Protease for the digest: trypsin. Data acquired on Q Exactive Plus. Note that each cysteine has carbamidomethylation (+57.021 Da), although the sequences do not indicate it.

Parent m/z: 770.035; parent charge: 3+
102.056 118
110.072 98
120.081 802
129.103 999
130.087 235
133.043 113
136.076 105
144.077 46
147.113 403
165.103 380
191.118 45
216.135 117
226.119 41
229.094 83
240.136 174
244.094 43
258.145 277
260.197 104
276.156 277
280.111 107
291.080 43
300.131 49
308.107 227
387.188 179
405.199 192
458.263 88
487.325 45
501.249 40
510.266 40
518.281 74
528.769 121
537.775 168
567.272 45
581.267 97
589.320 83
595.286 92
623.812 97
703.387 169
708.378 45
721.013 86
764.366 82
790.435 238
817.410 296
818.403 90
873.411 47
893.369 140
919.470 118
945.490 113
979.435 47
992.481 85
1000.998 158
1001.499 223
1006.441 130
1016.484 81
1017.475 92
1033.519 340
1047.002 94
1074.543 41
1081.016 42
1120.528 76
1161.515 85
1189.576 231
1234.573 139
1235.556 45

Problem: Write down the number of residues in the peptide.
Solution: 19 residues long.

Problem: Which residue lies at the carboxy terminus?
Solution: The residue is lysine (K).

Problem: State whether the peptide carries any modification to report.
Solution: No, none.

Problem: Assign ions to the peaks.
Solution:
y1 +K: 147.113
y2 +E: 276.156
y3 +E: 405.199
y4 +I: 518.281
y5 +A: 589.320
y7 +NN: 817.410
y8 +K: 945.490
y9 +E: 1074.543
y9^2: 537.775
y10 +D: 1189.576
y10^2: 595.286
y12^2 +LI: 708.378
y17^2: 1000.998
y18^2 +C: 1081.016
y18^3: 721.013
b2 +FC: 308.107
b7: 893.369
b8 +L: 1006.441
y1-18: 129.103
y1-17: 130.087
y2-18: 258.145
y3-18: 387.188
y4-17: 501.249
y9-18^2: 528.769
y17-17^2: 992.481
a2: 280.111
prec-17^3: 764.366
int(NN): 229.094
int(NNA): 300.131
imm(E): 102.056
imm(F): 120.081
imm(C(cam)): 133.043
y17^2 M+1: 1001.499

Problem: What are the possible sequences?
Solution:
- FCNNNKDLIDEKNNAIEEK [very strong]